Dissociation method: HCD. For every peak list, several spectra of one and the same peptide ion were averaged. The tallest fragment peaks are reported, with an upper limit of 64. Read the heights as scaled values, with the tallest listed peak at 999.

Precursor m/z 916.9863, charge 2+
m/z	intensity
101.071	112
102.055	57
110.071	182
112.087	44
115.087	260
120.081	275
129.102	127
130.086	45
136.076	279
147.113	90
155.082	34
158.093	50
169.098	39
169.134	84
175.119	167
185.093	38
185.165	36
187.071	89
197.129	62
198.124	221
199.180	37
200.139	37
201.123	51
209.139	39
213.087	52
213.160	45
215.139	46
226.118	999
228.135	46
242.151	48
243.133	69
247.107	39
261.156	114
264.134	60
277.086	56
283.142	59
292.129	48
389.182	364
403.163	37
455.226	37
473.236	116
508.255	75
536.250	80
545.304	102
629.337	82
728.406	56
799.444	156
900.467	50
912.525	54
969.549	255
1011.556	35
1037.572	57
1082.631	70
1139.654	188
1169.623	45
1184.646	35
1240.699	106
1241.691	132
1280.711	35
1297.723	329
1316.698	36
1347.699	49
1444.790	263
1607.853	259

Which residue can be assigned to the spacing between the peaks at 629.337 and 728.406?
With a residue mass of 99.068, valine (V) matches the gap of 99.069.

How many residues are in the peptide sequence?
The peptide is 17 residues long.

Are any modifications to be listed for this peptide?
The answer is no.

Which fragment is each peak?
| m/z | ion |
|---|---|
| 101.071 | Imm-Q |
| 112.087 | Imm-R-NH3 |
| 120.081 | Imm-F |
| 129.102 | y1-H2O |
| 130.086 | y1-NH3 |
| 136.076 | Imm-Y |
| 147.113 | y1 |
| 185.093 | int. PD-CO |
| 198.124 | a2 |
| 213.087 | int. PD |
| 226.118 | b2 |
| 228.135 | int. GLG |
| 242.151 | int. GIA |
| 261.156 | y2 |
| 264.134 | int. QY-CO |
| 292.129 | int. QY |
| 389.182 | b3 |
| 455.226 | y4-H2O |
| 473.236 | y4 |
| 508.255 | a4 |
| 536.250 | b4 |
| 629.337 | y5 |
| 728.406 | y6 |
| 799.444 | y7 |
| 912.525 | y8 |
| 969.549 | y9 |
| 1082.631 | y10 |
| 1139.654 | y11 |
| 1240.699 | y12 |
| 1241.691 | y12 13C |
| 1297.723 | y13 |
| 1444.790 | y14 |
| 1607.853 | y15 |

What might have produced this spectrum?
- PQYFGTGLGIAVRPDNK (99%)

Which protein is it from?
ABC transporter arginine-binding protein 1 (artJ, P30860), residues 198 to 214.